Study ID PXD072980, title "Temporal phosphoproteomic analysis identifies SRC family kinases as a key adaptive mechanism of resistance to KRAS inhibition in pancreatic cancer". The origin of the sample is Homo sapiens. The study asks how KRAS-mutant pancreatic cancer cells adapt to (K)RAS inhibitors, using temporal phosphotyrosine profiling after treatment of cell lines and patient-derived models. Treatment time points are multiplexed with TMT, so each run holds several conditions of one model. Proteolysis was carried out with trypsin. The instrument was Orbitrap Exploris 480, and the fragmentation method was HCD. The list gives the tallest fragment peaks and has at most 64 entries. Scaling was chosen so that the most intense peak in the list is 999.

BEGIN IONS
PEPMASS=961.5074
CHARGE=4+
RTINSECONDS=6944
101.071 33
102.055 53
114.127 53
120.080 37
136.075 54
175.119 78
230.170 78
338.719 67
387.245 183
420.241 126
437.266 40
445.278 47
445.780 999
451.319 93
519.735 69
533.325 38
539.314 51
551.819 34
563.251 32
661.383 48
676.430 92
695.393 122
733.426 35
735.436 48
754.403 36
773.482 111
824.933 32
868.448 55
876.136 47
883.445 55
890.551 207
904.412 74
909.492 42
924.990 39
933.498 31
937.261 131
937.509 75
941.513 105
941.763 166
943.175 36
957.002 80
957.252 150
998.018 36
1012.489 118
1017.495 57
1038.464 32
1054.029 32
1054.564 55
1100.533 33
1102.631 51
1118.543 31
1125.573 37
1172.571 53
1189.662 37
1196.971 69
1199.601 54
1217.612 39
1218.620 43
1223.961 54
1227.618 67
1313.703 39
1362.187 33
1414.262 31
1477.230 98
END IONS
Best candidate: [TMTpro]-DLQY[Phospho]ITVSK[TMTpro]EELSSGDSLSPDPWK[TMTpro]R, 0.99
Modified residues: a TMTpro tag on the N-terminus, phosphorylation on Y4, a TMTpro tag on K9 and a TMTpro tag on K24 | Formula: C149[13C]21H272N35[15N]6O56P | Monoisotopic mass: 3841.9961 Da | Precursor mass error: +1.1 ppm | Explained intensity: 60% | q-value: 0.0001 | Protein match: Afadin (AFDN, P55196) | Organism: Homo sapiens
Assignments:
175.119: y1 +R
890.551: y4 +PWK[TMTpro]
445.780: y4++
1102.631: y6 +PD
551.819: y6++
1189.662: y7 +S
695.393: y9++ +SL
824.933: y12++ +SGD
868.448: y13++ +S
924.990: y14++ +L
1054.029: y16++ +EE
1313.703: y18++ +SK[TMTpro]
876.136: y18+++
420.241: b1 +[TMTpro]-D
533.325: b2 +L
661.383: b3 +Q
904.412: b4 +Y[Phospho]
1017.495: b5 +I
1118.543: b6 +T
1217.612: b7 +V
933.498: b10++ +SK[TMTpro]E
998.018: b11++ +E
1054.564: b12++ +L
1227.618: b16++
1477.230: b21++
437.266: y4-NH3++
1100.533: b6-H2O
1199.601: b7-H2O
1218.620: b16-H2O++
1362.187: b19-H2O++
957.002: precursor-H2O++++
957.252: precursor-NH3++++
101.071: imm Q
102.055: imm E
136.075: imm Y